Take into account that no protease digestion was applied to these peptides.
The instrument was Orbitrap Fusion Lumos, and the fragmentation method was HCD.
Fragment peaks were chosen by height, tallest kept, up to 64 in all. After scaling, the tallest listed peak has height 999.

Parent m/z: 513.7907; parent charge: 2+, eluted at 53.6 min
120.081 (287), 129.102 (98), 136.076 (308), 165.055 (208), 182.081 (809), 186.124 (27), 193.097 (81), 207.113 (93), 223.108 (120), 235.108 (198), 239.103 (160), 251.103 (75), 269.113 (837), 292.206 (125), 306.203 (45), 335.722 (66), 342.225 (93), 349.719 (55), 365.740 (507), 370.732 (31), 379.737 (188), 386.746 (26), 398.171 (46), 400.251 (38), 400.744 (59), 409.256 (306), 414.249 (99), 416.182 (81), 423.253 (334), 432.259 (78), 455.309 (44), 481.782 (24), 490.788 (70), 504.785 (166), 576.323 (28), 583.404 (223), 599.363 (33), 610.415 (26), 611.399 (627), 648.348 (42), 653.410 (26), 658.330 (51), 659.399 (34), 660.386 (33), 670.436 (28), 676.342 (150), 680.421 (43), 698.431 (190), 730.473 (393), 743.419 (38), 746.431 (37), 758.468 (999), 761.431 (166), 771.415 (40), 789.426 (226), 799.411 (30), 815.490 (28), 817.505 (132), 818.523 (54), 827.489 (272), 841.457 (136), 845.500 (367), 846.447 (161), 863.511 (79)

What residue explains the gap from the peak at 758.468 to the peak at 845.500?
With a residue mass of 87.032, serine (S) matches the gap of 87.032.

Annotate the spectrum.
y1 182.081, y2 269.113, y3 416.182, y7 841.457, b2 186.124, b3 342.225, b4 455.309, b6 611.399, b6 2+ 306.203, b7 758.468, b7 2+ 379.737, b8 845.500, b8 2+ 423.253, y2-H2O 251.103, y3-H2O 398.171, b7-H2O 2+ 370.732, b8-H2O 827.489, b8-H2O 2+ 414.249, a6 583.404, a7 730.473, a8 817.505, precursor-H2O 2+ 504.785, int FS-CO 207.113, int FS 235.108, Imm-F 120.081, Imm-Y 136.076

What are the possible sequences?
GKRIGVFSY (confidence 99%)
Probable co-eluting peptide: EVRAGYLGY (2+), giving y2 239.103, b6 676.342, b7 789.426, y7 799.411, b8 846.447